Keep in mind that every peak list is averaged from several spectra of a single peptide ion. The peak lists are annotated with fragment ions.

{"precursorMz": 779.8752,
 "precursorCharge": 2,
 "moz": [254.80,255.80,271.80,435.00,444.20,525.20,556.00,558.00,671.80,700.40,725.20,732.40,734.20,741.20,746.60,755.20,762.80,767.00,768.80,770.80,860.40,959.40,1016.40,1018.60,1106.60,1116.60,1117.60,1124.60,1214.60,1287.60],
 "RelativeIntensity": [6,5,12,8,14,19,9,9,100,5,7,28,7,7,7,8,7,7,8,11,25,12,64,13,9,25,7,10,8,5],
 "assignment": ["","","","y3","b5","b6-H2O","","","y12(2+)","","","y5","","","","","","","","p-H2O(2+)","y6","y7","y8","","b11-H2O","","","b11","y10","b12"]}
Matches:
#1 TDGAVVGVQC(cam)HYPR	confident, 99%
Mods: carbamidomethylation on C10 | Elemental formula: C66H103N21O21S | Monoisotopic mass: 1557.7358 Da | Order not fixed by the main ion series: T1-D2, G3-A4, C10-H11, P13-R14

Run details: Organism: Danio rerio. MS/MS fragmentation: CID. Fragment tolerance: 0.5 m/z.